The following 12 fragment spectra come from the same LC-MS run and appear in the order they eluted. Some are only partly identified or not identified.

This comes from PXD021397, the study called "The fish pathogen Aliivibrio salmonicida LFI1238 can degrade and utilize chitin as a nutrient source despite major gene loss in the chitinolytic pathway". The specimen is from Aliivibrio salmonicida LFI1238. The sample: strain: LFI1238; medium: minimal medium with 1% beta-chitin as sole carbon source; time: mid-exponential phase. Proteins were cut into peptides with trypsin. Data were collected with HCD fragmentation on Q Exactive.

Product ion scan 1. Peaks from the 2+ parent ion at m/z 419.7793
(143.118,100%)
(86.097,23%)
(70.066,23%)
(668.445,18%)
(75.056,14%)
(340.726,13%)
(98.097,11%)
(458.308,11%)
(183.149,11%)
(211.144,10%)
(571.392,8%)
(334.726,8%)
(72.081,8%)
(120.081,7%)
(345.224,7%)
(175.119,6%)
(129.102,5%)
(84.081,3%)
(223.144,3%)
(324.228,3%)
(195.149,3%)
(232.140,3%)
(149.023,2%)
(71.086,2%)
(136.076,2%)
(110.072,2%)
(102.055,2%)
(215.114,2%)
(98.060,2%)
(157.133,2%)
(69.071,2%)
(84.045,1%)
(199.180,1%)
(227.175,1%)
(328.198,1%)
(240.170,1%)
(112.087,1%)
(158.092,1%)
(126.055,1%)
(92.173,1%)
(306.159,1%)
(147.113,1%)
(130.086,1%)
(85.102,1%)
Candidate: [+57.0215]-IPLIIGR 90%
Precursor error: +0.5 ppm
Source protein: Aconitate hydratase B (acnB, B6EL27)
Ion assignments: a1 (143.118), imm(L/I) (86.097), imm(P) (70.066), y6 (668.445), y4 (458.308), PL-CO internal (183.149), PL internal (211.144), y5 (571.392), y6 2+ (334.726), y3 (345.224), y1 (175.119), PLI internal (324.228), y2 (232.140), y2-NH3 (215.114), LI-CO internal (199.180), LI internal (227.175), y3-NH3 (328.198), a2 (240.170), imm(R-NH3) (112.087), y1-NH3 (158.092)

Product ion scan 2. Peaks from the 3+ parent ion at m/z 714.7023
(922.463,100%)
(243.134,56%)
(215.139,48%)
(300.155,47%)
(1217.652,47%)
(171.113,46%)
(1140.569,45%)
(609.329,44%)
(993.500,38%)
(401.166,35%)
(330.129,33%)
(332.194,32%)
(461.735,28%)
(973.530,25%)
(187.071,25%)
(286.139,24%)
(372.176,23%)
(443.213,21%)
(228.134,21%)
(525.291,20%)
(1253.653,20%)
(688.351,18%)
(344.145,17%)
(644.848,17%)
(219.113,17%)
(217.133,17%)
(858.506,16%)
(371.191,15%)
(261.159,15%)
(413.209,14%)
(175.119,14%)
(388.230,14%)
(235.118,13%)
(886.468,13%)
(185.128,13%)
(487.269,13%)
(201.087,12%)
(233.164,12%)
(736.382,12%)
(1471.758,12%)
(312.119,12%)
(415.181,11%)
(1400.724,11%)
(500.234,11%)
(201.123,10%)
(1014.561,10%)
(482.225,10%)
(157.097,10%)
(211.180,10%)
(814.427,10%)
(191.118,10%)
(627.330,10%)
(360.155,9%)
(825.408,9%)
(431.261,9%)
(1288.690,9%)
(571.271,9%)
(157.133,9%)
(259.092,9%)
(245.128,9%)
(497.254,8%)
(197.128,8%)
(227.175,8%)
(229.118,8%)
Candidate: AVDDLGVAFLFAPHYHGGVR picked at isotope +1 99%
Source protein: Anthranilate phosphoribosyltransferase (trpD, B6EJA5)
Ion assignments: y8 (922.463), b2 (171.113), y10 (1140.569), y9 (993.500), b4 (401.166), VDD internal (330.129), AFL internal (332.194), y8 2+ (461.735), b3 (286.139), VDDL internal (443.213), GVA internal (228.134), y5 (525.291), y11 (1253.653), y6 (688.351), DDL internal (344.145), y7 2+ (413.209), y1 (175.119), y4 (388.230), y13 2+ (736.382), y13 (1471.758), y12 (1400.724), y15 2+ (814.427), y11 2+ (627.330), y7 (825.408), b6 (571.271), y9 2+ (497.254)

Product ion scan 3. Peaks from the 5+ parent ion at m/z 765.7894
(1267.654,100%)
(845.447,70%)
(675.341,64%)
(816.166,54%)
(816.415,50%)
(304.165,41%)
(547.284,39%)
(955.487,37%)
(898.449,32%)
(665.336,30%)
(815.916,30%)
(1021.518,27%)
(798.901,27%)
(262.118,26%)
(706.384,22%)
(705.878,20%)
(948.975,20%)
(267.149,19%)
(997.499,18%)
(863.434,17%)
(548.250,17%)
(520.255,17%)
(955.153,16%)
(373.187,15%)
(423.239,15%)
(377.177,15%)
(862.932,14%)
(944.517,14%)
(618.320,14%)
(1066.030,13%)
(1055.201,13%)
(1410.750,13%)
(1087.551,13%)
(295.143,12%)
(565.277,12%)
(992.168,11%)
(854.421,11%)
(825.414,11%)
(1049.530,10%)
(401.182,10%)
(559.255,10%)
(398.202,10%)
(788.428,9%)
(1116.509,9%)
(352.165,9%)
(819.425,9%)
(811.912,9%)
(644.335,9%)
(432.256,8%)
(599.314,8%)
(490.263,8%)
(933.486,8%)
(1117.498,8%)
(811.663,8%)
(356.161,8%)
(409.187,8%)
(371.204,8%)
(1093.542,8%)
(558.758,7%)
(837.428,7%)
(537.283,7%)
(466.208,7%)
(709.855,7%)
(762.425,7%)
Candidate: VGFFNPTAQGQEEGLRLDLDRVN[+0.9840]HWVGLGAGLSDR 80%
Ion assignments: y12 (1267.654), y9 (845.447), y7 (675.341), b3 (304.165), y5 (547.284), y26 3+ M+1 (955.487), y28 3+ (1021.518), FN internal (262.118), FF-CO internal (267.149), b5-NH3 (548.250), y26 3+ (955.153), y3 (377.177), y10 (944.517), y6 (618.320), y29 3+ (1055.201), y30 3+ (1087.551), FF internal (295.143), b5 (565.277), PTAQ internal (398.202), y8 (788.428), GFF internal (352.165), y15 2+ (819.425), y4 (490.263), y17 2+ (933.486), FFN internal (409.187), DRV internal (371.204), b30 3+ (1093.542), a5 (537.283), GFFN internal (466.208)

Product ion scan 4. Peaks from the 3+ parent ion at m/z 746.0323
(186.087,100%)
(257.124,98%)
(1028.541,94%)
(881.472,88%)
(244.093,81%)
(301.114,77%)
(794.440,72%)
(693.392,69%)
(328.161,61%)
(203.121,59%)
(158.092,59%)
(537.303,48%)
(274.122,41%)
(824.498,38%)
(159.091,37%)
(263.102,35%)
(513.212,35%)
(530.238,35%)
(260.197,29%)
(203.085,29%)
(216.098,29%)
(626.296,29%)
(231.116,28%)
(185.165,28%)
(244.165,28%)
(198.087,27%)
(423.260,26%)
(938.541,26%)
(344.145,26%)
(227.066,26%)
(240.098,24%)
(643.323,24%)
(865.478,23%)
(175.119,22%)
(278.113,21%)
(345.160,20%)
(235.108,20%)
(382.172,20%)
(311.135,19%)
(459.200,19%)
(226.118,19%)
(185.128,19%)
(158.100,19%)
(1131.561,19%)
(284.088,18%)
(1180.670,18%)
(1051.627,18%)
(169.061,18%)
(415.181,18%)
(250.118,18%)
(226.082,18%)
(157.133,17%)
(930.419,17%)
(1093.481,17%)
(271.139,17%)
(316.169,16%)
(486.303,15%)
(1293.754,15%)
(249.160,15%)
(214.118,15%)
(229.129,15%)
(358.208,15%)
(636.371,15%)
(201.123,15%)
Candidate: NAAAMALFDSSQFSTGVNYIK picked at isotope +1 99%
Source protein: Outer membrane protein transport protein (VSAL_I2269, B6EJ27)
Ion assignments: b2 (186.087), b3 (257.124), y9 (1028.541), y8 (881.472), y7 (794.440), y6 (693.392), b4 (328.161), a2 (158.092), y4 (537.303), AAM internal (274.122), FD internal (263.102), b6-NH3 (513.212), b6 (530.238), y2 (260.197), AM internal (203.085), SQ internal (216.098), b7-NH3 (626.296), SQ-H2O internal (198.087), y3 (423.260), b3-NH3 (240.098), b7 (643.323), NY internal (278.113), AAAM internal (345.160), FS internal (235.108), b4-NH3 (311.135), b5 (459.200), AL internal (185.128), b2-NH3 (169.061), NY-CO internal (250.118), AL-CO internal (157.133), GVN internal (271.139), MAL internal (316.169), VN internal (214.118), a3 (229.129), y5 (636.371)

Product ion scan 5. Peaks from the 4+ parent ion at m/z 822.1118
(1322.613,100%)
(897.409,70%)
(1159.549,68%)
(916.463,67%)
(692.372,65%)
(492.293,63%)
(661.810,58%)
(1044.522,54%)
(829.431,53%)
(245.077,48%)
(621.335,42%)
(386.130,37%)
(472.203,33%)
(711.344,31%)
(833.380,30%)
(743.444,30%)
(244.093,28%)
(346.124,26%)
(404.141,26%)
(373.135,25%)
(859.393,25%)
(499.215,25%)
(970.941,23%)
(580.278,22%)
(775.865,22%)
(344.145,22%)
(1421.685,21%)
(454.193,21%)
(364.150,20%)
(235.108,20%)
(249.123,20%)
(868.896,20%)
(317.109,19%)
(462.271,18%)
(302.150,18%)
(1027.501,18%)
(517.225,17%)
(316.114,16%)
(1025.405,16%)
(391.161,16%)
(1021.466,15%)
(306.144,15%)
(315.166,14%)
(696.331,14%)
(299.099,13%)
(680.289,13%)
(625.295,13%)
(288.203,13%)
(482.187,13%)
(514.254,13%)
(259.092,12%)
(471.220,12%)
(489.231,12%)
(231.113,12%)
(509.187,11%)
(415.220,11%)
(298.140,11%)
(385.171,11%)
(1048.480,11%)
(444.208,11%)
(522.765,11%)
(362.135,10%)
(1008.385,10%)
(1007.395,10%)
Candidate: SDNSLYSEEFATFGADEVYDQSHAEGFIR picked at isotope +1 99%
Source protein: Argininosuccinate synthase (argG, B6EMN8)
Ion assignments: y11 (1322.613), y16 2+ (897.409), y10 (1159.549), y8 (916.463), y6 (692.372), y4 (492.293), y11 2+ (661.810), y9 (1044.522), y7 (829.431), DE internal (245.077), y5 (621.335), b4-H2O (386.130), y12 2+ (711.344), y14 2+ (833.380), DQ internal (244.093), SEE internal (346.124), b4 (404.141), GADE internal (373.135), b5-H2O (499.215), y17 2+ (970.941), y10 2+ (580.278), y13 2+ (775.865), DEV internal (344.145), y12 (1421.685), TF internal (249.123), y15 2+ (868.896), b3 (317.109), y9-NH3 (1027.501), b5 (517.225), ADE internal (316.114), b9 (1025.405), FGAD internal (391.161), y18 2+ (1021.466), TFG internal (306.144), NSL internal (315.166), b3-H2O (299.099), b6 (680.289), y2 (288.203), y9-NH3 2+ (514.254), EE internal (259.092), a5 (489.231), TF-H2O internal (231.113), YSEE internal (509.187), y7 2+ (415.220), y19-NH3 2+ (1048.480), y9 2+ (522.765), b9-NH3 (1008.385), b9-H2O (1007.395)

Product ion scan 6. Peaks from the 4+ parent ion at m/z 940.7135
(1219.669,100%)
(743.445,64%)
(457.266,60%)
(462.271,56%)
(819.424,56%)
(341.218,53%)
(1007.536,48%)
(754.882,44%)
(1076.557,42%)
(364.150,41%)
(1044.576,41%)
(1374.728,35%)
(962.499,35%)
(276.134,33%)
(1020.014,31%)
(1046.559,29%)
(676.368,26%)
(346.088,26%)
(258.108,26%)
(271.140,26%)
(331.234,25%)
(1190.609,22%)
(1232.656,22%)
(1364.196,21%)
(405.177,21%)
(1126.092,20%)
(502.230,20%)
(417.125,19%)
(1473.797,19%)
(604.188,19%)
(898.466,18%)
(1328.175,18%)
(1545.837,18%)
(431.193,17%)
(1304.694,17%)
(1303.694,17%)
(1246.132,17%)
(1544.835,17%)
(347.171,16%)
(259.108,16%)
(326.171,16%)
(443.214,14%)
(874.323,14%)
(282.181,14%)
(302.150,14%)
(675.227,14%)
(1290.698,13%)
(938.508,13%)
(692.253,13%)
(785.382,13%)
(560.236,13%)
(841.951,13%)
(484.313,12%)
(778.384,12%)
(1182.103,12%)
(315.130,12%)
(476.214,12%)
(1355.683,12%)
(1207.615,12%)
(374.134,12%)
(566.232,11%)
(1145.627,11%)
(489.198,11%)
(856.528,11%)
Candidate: VLQFDDDAQAFQEVLN[+0.9840]GNAHAVAASTPKPEFDAIK picked at isotope +2 90%
Source protein: Bacterial extracellular solute-binding protein (VSAL_II0445, B6ER69)
Ion assignments: y7 (819.424), b3 (341.218), y21 2+ (1076.557), y9 (1044.576), y13 (1374.728), y19 2+ (962.499), y20 2+ (1020.014), DDD internal (346.088), AQA internal (271.140), y3 (331.234), y23 2+ (1190.609), y11 (1232.656), FQE internal (405.177), y22 2+ (1126.092), DDDA internal (417.125), y14 (1473.797), y25 2+ (1328.175), y15 M+1 (1545.837), y12 M+1 (1304.694), y12 (1303.694), y24-NH3 2+ (1246.132), y15 (1544.835), QAF internal (347.171), PEFDA internal (560.236), y23-NH3 2+ (1182.103), DAQ internal (315.130), AFQE internal (476.214), y10 (1145.627), PEFD internal (489.198)

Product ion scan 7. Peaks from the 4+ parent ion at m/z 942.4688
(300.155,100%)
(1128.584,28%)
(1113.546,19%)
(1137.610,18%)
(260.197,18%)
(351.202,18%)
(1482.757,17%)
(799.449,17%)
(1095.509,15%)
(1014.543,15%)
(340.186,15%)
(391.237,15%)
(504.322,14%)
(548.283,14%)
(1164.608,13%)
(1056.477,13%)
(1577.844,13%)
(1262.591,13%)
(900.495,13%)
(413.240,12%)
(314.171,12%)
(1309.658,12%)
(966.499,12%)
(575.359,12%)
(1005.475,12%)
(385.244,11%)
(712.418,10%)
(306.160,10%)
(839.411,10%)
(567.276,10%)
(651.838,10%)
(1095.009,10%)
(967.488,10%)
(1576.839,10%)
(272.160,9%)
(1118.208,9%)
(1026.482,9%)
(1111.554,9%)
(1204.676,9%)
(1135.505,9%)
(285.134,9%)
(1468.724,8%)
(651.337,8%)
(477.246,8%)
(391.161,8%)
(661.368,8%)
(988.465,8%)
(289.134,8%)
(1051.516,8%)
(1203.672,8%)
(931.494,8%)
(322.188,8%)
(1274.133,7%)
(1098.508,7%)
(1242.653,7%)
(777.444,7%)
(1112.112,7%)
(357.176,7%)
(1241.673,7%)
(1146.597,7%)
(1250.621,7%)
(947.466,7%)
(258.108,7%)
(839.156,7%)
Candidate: VAELPELHAINEFIHFAC[+57.0215]TSEDINNTSHALMLK picked at isotope +2 90%
Source protein: Adenylosuccinate lyase (purB, B6EIL0)
Ion assignments: b3 (300.155), y10 (1128.584), y2 (260.197), y7 (799.449), y19 2+ M+1 (1095.509), y9 (1014.543), ELP internal (340.186), y3 (391.237), y4 (504.322), PELHA internal (548.283), b14 M+1 (1577.844), b22 2+ (1262.591), y8 (900.495), b4 (413.240), AEL internal (314.171), b17 2+ (966.499), y5 (575.359), a4 (385.244), y6 (712.418), y19 2+ (1095.009), b14 (1576.839), a3 (272.160), y29 3+ (1118.208), y18 2+ (1026.482), y10-NH3 (1111.554), HF internal (285.134), PELH internal (477.246), NEF internal (391.161), PELHAI internal (661.368), LHA internal (322.188), INE internal (357.176), y11 (1241.673)

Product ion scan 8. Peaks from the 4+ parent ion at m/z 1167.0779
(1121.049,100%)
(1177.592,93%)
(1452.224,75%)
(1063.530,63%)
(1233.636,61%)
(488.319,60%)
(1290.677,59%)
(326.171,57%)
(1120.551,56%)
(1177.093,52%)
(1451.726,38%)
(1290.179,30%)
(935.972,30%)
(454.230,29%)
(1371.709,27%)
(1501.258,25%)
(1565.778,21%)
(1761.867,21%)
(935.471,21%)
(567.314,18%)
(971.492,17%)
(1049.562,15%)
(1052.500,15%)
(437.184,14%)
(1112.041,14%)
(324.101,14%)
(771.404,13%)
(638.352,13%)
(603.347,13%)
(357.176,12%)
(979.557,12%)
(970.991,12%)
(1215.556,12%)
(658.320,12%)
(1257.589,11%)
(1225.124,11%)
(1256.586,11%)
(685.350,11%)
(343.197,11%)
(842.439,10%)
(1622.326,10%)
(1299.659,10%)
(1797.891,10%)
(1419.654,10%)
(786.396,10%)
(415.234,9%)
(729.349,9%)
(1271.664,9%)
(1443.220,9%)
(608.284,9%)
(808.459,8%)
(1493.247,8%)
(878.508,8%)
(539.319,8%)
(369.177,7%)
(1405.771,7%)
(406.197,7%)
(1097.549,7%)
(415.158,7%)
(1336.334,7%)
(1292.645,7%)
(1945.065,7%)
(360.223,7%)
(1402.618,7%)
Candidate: GFPIDQLANNADYLEVC[+57.0215]YILLNGQAPSREEYETFKDIVTR picked at isotope +3 95%
Source protein: Citrate synthase (gltA, B6EHU9)
Ion assignments: y19 2+ M+1 (1121.049), y20 2+ M+1 (1177.592), y24 2+ M+1 (1452.224), y18 2+ (1063.530), y21 2+ (1233.636), y4 (488.319), y22 2+ M+1 (1290.677), PID internal (326.171), y19 2+ (1120.551), y20 2+ (1177.093), y24 2+ (1451.726), y22 2+ (1290.179), y15 2+ M+1 (935.972), PIDQ internal (454.230), y23 2+ (1371.709), y25 2+ (1501.258), y26 2+ (1565.778), y15 2+ (935.471), PIDQL internal (567.314), y16 2+ M+1 (971.492), C[+57.0215]YI internal (437.184), y19-NH3 2+ (1112.041), C[+57.0215]Y internal (324.101), b7 (771.404), PIDQLA internal (638.352), y5 (603.347), IDQ internal (357.176), y8 (979.557), y16 2+ (970.991), b6 (658.320), b12 M+1 (1257.589), y21-NH3 2+ (1225.124), b12 (1256.586), b8 (842.439), y27 2+ (1622.326), b13 (1419.654), b4 (415.234), y10 (1271.664), y24-NH3 2+ (1443.220), y7 (878.508), YLE internal (406.197), NNAD internal (415.158), b13-NH3 (1402.618)

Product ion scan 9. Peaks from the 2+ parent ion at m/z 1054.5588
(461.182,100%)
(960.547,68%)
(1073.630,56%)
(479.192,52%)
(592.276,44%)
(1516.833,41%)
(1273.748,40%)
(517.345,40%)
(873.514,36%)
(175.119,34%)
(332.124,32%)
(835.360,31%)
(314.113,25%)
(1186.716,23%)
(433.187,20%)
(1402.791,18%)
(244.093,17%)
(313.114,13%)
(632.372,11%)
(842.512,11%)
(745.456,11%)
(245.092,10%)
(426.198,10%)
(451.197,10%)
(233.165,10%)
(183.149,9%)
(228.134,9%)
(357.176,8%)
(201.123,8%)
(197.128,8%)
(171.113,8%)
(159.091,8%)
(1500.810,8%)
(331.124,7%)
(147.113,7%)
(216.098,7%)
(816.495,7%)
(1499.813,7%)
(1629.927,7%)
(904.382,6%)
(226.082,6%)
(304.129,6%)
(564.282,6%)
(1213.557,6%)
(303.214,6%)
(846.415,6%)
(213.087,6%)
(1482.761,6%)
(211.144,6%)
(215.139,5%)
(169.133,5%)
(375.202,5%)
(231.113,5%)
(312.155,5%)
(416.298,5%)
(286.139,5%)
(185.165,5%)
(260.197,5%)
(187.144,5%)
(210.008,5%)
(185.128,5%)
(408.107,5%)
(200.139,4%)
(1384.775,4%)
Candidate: FN[-17.0265]SFINESLLSGAIDTLKR 75%
Ion assignments: b4-H2O (461.182), y9 (960.547), y10 (1073.630), b4 (479.192), b5 (592.276), y14 (1516.833), y12 (1273.748), y4 (517.345), y8 (873.514), y1 (175.119), b3 (332.124), b7 (835.360), b3-H2O (314.113), y11 (1186.716), y13 (1402.791), NE internal (244.093), NES-H2O internal (313.114), y5 (632.372), y6 (745.456), b2 (245.092), a4 (451.197), IN internal (228.134), INE internal (357.176), SL internal (201.123), TL-H2O internal (197.128), y14-NH3 M+1 (1500.810), NES internal (331.124), SGA internal (216.098), y7 (816.495), y14-NH3 (1499.813), y15 (1629.927), b8-H2O (904.382), NE-H2O internal (226.082), a3 (304.129), a5 (564.282), y2 (303.214), TL internal (215.139), FIN internal (375.202), y3 (416.298), TL-CO internal (187.144), AI internal (185.128), IN-CO internal (200.139), y13-H2O (1384.775)

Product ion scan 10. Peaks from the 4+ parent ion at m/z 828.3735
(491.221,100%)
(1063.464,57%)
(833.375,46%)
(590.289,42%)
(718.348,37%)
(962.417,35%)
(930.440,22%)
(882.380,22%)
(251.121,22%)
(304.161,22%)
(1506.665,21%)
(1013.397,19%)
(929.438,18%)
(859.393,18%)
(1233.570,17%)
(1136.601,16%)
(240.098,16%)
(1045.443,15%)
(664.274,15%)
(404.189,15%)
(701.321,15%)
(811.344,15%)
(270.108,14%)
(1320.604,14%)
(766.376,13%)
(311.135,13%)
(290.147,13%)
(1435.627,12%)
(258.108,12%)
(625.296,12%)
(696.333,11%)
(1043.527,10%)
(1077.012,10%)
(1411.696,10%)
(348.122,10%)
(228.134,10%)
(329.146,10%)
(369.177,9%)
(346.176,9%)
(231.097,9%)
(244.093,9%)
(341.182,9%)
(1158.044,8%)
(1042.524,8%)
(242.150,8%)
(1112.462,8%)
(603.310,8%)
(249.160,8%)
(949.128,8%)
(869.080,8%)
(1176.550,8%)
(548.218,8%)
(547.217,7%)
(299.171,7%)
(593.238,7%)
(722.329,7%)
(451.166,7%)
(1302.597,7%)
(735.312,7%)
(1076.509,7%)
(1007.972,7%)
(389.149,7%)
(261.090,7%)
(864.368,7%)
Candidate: FMGDAAAFAYISMEQAVADSGLTEDQVSNDR picked at isotope +1 98%
Source protein: 3-oxoacyl-[acyl-carrier-protein] synthase 1 (fabB, B6EIW2)
Ion assignments: y4 (491.221), y9 (1063.464), y7 (833.375), y5 (590.289), y6 (718.348), y8 (962.417), b9 (882.380), a2 (251.121), y14 (1506.665), y11 (1233.570), EQ-H2O internal (240.098), b10 (1045.443), b7 (664.274), y3 (404.189), y6-NH3 (701.321), b8 (811.344), y12 (1320.604), EQA-H2O internal (311.135), y2 (290.147), y13 (1435.627), EQ internal (258.108), SME internal (348.122), QV internal (228.134), EQA internal (329.146), TE internal (231.097), DQ internal (244.093), AVA internal (242.150), y10 (1176.550), QAV internal (299.171), b6 (593.238), b4 (451.166), y12-H2O (1302.597), MEQ internal (389.149), ME internal (261.090), b9-H2O (864.368)

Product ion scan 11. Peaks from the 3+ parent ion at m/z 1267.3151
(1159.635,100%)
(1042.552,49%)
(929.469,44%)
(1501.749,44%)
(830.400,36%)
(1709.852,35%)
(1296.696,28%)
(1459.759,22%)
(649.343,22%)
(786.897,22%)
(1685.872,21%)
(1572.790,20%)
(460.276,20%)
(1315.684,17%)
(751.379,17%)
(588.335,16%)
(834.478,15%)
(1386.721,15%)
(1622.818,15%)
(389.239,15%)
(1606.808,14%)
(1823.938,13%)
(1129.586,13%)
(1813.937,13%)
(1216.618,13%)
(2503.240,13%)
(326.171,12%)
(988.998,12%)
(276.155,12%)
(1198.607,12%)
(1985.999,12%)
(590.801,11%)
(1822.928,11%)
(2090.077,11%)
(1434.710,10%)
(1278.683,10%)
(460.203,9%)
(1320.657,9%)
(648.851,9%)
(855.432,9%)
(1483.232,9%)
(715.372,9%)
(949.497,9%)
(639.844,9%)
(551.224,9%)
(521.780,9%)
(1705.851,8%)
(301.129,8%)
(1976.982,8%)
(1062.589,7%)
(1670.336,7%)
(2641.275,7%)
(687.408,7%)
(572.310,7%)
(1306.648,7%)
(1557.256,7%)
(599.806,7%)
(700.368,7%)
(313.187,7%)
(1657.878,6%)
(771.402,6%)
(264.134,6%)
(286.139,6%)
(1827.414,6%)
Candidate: TTIRNEDVISSVADALQYISYYHPLDFVQALEK picked at isotope +1 99%
Source protein: Fumarate hydratase class I (VSAL_I1347, B6EKE8)
Ion assignments: y10 (1159.635), b9 (1042.552), b8 (929.469), b14 (1501.749), b7 (830.400), y14 (1709.852), y11 (1296.696), y12 (1459.759), b12-H2O 2+ (649.343), b15 2+ (786.897), b16 (1685.872), b15 (1572.790), y4 (460.276), b12 (1315.684), b14 2+ (751.379), y5 (588.335), y7 (834.478), b13 (1386.721), y13 (1622.818), y3 (389.239), y15 M+1 (1823.938), b10 (1129.586), b17 (1813.937), b11 (1216.618), b22 (2503.240), PLD internal (326.171), b18 2+ (988.998), y2 (276.155), b11-H2O (1198.607), y16 (1985.999), y15 (1822.928), b19 (2090.077), y11-H2O (1278.683), b23 2+ (1320.657), y11 2+ (648.851), y14 2+ (855.432), b26 2+ (1483.232), b6 (715.372), y8 (949.497), y11-H2O 2+ (639.844), SYYH internal (551.224), b9 2+ (521.780), b30 2+ (1705.851), YH internal (301.129), b18 (1976.982), y9 (1062.589), b29 2+ (1670.336), y6 (687.408), PLDFV internal (572.310), b11-H2O 2+ (599.806), PLDFVQ internal (700.368), ALQ internal (313.187), a16 (1657.878), VAD internal (286.139)

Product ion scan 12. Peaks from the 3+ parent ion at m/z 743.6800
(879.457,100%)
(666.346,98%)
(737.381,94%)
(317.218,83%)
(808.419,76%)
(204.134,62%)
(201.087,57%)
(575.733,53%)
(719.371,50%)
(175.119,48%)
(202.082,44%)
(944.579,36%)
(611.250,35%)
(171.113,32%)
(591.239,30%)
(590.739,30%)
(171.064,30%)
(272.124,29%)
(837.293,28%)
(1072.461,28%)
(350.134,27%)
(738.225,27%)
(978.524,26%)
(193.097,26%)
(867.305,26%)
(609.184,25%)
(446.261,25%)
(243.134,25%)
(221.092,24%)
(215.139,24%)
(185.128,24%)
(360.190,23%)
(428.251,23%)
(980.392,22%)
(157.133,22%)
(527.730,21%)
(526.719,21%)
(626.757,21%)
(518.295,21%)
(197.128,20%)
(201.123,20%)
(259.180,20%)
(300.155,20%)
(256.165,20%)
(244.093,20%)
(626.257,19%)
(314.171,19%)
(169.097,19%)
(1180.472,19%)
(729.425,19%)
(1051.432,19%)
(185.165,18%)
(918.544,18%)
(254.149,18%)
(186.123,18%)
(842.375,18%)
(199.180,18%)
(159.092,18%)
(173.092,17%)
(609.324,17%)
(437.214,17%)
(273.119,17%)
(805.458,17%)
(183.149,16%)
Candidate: SNAEALEVIAEAVAAAGYELGK, carrying an iron(III) ion in place of three protons (+52.911 Da) at an undetermined site 90%
Source protein: Enolase (eno, B6EKL8)
Ion assignments: y9 (879.457), y6 (666.346), y7 (737.381), y3 (317.218), y8 (808.419), y2 (204.134), AE internal (201.087), y7-H2O (719.371), b2 (202.082), AV internal (171.113), AEA internal (272.124), GYE internal (350.134), y10 (978.524), GY-CO internal (193.097), b8 (867.305), y4 (446.261), LE internal (243.134), GY internal (221.092), LE-CO internal (215.139), AL internal (185.128), y7-H2O 2+ (360.190), y4-H2O (428.251), b9 (980.392), AL-CO internal (157.133), EAV internal (300.155), ALE internal (314.171), b11 (1180.472), b10 (1051.432), y2-H2O (186.123), AE-CO internal (173.092), y5 (609.324), b3 (273.119)